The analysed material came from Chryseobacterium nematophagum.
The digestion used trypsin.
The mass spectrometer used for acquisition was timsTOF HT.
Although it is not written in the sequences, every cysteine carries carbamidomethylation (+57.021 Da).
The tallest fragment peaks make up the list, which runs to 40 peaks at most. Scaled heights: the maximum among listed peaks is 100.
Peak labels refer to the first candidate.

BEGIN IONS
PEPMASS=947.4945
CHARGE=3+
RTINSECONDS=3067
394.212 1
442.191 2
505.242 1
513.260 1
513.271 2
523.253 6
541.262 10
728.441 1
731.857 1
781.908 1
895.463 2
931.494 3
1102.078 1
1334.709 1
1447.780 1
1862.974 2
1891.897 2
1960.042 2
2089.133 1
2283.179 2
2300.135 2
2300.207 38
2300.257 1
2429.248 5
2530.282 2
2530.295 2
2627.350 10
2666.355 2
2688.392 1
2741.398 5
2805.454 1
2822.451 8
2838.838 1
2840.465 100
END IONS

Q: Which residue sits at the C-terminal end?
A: The residue is arginine (R).

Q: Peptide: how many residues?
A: 25 residues.

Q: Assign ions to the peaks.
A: {"y6": 728.441, "y11": 1334.709, "y12": 1447.780, "y13(2+)": 781.908, "y15(2+)": 931.494, "y18(2+)": 1102.078, "y19": 2300.207, "y20": 2429.248, "y21": 2530.295, "y22": 2627.350, "y23(3+)": 895.463, "y24": 2741.398, "b6": 541.262, "b24": 2666.355, "y19-NH3": 2283.179, "b5-H2O": 394.212, "b6-H2O": 523.253, "precursor": 2840.465, "int. TEPN": 442.191}

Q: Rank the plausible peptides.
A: VGGPTEPNQVWIDLSDFEKPTINKR
Assignment confidence: 0.99
Not ruled out: none